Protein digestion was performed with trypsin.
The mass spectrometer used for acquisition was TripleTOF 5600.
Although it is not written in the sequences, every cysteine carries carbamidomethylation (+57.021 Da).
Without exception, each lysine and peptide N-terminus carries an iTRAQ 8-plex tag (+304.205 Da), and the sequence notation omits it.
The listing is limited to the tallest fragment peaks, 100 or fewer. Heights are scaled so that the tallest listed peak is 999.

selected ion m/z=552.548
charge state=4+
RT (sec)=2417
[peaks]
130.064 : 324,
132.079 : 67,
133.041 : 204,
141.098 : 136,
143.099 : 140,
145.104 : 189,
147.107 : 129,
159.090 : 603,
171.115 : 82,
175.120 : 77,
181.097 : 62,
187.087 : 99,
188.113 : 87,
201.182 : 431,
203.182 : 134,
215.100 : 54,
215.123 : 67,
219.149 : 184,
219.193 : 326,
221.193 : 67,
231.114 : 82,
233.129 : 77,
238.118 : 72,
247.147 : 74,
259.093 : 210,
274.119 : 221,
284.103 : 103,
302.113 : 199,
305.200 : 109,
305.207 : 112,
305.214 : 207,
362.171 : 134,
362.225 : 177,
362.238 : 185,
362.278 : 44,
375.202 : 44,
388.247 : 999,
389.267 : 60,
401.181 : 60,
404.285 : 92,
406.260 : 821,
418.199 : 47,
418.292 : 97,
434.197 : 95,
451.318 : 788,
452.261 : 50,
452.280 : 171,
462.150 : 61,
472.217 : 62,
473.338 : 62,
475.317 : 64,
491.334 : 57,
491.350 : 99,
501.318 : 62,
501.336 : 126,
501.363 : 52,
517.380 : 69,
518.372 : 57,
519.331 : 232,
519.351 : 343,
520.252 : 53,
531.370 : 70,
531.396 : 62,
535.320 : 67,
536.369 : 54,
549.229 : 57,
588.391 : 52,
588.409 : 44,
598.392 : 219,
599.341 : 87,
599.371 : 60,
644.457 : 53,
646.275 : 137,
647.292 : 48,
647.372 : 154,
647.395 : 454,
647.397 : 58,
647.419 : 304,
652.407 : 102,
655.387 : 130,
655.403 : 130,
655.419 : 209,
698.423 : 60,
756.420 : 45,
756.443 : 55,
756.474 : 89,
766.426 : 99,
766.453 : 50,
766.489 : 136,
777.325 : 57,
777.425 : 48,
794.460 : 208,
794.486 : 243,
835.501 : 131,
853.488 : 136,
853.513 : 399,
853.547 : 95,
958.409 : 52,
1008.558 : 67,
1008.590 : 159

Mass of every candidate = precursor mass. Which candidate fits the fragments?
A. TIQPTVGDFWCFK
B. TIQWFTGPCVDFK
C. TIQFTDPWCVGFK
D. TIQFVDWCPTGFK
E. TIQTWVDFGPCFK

TIQFVDWCPTGFK (D). Looking at matched b and y ions, we get 5 for A, 5 for B, 7 for C, 10 for D and 5 for E.

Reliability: very strong, 99%
Peak labels: b(1) at 406.260; y(1) at 451.318; Imm-W at 159.090; y(5) at 853.513; b(2) at 519.351; y(2) at 598.392; b(4) at 794.460; cleaved tag at 305.214; Imm-C(cam) at 133.041; int. FVD at 362.171; y(5)-18 at 835.501; y(3) at 655.403; b(2)-18 at 501.336; a(2) at 491.350; b(6) at 1008.558; int. VDW at 401.181; b(3) at 647.397; y(4) at 756.443; int. QFV at 375.202